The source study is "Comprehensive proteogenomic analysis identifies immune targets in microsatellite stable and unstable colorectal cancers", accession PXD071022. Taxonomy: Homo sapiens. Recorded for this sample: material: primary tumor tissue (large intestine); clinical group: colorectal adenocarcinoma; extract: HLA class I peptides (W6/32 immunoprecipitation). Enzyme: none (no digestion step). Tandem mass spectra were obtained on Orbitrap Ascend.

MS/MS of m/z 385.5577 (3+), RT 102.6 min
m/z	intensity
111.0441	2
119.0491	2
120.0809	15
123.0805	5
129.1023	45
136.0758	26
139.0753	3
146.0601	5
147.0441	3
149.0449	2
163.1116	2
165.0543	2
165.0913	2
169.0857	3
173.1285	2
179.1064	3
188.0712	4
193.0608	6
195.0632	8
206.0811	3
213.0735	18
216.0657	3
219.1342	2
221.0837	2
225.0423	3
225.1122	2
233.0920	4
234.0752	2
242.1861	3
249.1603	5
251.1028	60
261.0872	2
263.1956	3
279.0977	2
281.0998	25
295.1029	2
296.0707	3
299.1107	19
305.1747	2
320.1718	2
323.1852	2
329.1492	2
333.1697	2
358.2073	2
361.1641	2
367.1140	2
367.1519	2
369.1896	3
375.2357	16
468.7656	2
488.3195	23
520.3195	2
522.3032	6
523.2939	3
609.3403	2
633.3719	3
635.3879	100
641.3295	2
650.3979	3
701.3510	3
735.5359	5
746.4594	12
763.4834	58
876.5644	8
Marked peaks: y2 +SI 219.1342 | y3 +R 375.2357 | y4 +L 488.3195 | y5 +F 635.3879 | y6 +K 763.4834 | y7 +I 876.5644 | y8++ +Y 520.3195 | b2 +DY 279.0977 | b7++ 468.7656 | y3-NH3 358.2073 | y6-NH3 746.4594 | b2-H2O 261.0872 | a2 251.1028 | int IK 242.1861 | F immonium 120.0809 | Y immonium 136.0758
Ranked matches:
  DYIKFLRSI	very high
Modifications: none
Theoretical neutral mass: 1153.6495 Da
Matched intensity: 58%
Cleavages seen: 7 of 8
Source protein: Histone deacetylase 1 (HDAC1, Q13547)
Protein positions: 71-79
Observed mass: 1153.651 Da